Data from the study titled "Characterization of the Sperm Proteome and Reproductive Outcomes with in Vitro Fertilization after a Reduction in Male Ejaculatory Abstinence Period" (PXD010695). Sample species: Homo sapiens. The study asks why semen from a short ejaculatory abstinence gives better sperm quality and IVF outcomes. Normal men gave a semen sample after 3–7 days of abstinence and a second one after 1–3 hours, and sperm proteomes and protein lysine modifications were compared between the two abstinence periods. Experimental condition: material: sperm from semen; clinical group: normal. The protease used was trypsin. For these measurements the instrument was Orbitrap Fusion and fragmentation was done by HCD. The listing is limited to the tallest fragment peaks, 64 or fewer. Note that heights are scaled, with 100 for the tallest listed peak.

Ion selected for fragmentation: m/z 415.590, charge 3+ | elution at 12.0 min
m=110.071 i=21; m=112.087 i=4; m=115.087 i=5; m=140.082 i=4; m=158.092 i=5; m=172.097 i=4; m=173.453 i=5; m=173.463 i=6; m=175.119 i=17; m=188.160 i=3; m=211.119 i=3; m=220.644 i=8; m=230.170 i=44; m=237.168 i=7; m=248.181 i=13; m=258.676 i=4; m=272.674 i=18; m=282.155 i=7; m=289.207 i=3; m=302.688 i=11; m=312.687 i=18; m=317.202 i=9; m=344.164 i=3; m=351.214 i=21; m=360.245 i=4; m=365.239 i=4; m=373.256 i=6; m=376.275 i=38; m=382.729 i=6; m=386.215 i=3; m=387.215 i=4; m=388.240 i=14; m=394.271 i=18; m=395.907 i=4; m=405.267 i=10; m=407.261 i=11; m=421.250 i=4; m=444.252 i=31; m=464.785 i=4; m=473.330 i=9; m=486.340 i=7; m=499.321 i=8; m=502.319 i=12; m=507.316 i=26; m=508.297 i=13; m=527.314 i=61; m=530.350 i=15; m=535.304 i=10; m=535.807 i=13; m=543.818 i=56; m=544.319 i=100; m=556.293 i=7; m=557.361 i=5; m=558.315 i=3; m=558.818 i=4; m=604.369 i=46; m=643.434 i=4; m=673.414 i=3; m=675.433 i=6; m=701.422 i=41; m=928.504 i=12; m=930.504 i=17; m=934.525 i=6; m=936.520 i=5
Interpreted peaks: {"376.275": "y1 +K[TMT6plex]", "507.316": "y2 +M", "604.369": "y3 +P", "302.688": "y3++", "701.422": "y4 +P", "351.214": "y4++", "464.785": "y6++ +AR", "317.202": "b1 +[TMT6plex]-S", "388.240": "b2 +A", "272.674": "b3++ +R", "527.314": "b3-NH3", "312.687": "b4-NH3++", "289.207": "a1", "360.245": "a2", "112.087": "imm. R-NH3", "230.170": "tag ion"}
Possible sequences: {"[TMT6plex]-SARPPMK[TMT6plex]": "99%"}
Calculated mass: 1243.7477 Da; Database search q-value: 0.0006; Source protein: Unconventional myosin-Vb (MYO5B, Q9ULV0); Protein positions: 616-622; Neutral mass: 1243.748 Da; Order not fixed by the main ion series: none